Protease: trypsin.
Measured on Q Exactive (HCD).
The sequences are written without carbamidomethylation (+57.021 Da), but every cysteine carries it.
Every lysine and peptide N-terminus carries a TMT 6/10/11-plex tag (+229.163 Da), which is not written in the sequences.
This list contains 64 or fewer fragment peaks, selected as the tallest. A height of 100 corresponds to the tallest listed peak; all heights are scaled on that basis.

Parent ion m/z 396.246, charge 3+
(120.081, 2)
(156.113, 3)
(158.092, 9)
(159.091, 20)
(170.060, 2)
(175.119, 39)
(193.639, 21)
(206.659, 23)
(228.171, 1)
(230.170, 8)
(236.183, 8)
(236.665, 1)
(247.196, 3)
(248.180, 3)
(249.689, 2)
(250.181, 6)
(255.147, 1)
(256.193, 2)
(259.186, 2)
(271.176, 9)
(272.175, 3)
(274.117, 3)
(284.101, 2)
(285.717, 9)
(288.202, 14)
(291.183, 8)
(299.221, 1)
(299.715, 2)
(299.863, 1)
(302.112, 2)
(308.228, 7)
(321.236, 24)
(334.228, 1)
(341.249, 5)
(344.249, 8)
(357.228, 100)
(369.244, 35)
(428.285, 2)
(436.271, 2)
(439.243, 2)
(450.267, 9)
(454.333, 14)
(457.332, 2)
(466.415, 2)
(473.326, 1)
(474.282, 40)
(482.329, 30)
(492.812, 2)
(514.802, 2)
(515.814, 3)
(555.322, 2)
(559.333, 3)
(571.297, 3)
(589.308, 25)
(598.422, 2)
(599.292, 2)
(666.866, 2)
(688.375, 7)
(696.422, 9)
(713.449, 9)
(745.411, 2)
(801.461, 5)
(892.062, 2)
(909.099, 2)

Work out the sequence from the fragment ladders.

Converting the precursor at m/z 396.246 (3+) to neutral mass gives 1185.716 Da.

The y series is read from the C-terminus and starts from water plus a proton (19.018):
y1 175.119: +156.101 = R
y2 288.202: +113.083 = L/I
y3 474.282: +186.080 = W
y4 589.308: +115.026 = D
y5 688.375: +99.067 = V
y6 801.461: +113.086 = L/I
From the last y ion to the intact peptide (MH+): 385.26 = R with the terminal +229.16

The b series is read from the N-terminus and starts from a proton (1.007):
b? 598.422: +597.415 = an unread stretch
b? 713.449: +115.027 = D
Spacing between the final b ion and MH+ minus water: 455.26 = an unread stretch

RLVDWLR matches; calculated mass 1185.719 Da. The ladders do not distinguish L from I.

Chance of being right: 99%
Labelled peaks: y1-NH3 at 158.092, immonium W at 159.091, y1 at 175.119, b1^2 at 193.639, intact tag at 230.170, b2^2 at 250.181, y2-NH3 at 271.176, internal DW-CO at 274.117, y2 at 288.202, b3^2 at 299.715, internal DW at 302.112, b4^2 at 357.228, b5^2 at 450.267, y3 at 474.282, b2-NH3 at 482.329, y4-H2O at 571.297, y4 at 589.308, b3 at 598.422, y5 at 688.375, b4-NH3 at 696.422, b4 at 713.449, y6 at 801.461